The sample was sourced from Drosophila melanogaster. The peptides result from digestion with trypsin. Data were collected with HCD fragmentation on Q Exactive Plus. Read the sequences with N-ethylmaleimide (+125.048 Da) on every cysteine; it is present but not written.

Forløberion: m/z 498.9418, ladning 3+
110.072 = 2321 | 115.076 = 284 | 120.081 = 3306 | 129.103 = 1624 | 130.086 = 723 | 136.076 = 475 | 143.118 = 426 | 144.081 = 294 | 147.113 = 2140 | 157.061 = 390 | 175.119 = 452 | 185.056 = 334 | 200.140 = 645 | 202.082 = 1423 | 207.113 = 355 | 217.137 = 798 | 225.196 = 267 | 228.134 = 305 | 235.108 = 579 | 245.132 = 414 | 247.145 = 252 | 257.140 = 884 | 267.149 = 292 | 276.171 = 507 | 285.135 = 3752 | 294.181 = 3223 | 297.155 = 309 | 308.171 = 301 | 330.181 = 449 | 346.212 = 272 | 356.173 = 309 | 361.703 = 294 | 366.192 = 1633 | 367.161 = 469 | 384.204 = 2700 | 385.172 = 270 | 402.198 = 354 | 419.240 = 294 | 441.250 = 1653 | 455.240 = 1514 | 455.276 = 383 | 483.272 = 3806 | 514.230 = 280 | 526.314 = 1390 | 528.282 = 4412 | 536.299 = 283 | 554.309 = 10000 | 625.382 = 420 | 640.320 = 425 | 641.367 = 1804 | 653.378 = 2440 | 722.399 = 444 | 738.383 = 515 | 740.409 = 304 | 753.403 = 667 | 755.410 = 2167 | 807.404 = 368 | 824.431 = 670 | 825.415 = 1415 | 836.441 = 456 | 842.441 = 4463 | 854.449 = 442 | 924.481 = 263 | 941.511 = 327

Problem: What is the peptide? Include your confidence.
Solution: HFVVAVSNLSFFK (99%)

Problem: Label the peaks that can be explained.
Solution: 110.072: immonium H, 120.081: immonium F, 129.103: y1-H2O, 130.086: y1-NH3, 147.113: y1, 200.140: int NL-CO, 202.082: int SN, 207.113: int SF-CO, 228.134: int NL, 235.108: int SF, 247.145: int FV, 257.140: a2, 276.171: y2-H2O, 285.135: b2, 294.181: y2, 346.212: int FVV, 361.703: b7-H2O++, 366.192: b3-H2O, 384.204: b3, 402.198: int SNLS, 441.250: y3, 455.276: a4, 483.272: b4, 526.314: a5, 528.282: y4, 536.299: b5-H2O, 554.309: b5, 625.382: a6, 641.367: y5, 653.378: b6, 722.399: b7-H2O, 738.383: y6-NH3, 740.409: b7, 755.410: y6, 824.431: y7-H2O, 825.415: y7-NH3, 836.441: b8-H2O, 842.441: y7, 854.449: b8, 924.481: y8-NH3, 941.511: y8

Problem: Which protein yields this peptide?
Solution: AT30094p (Dmel\CG31717, Q8T8T9), residues 21 to 33.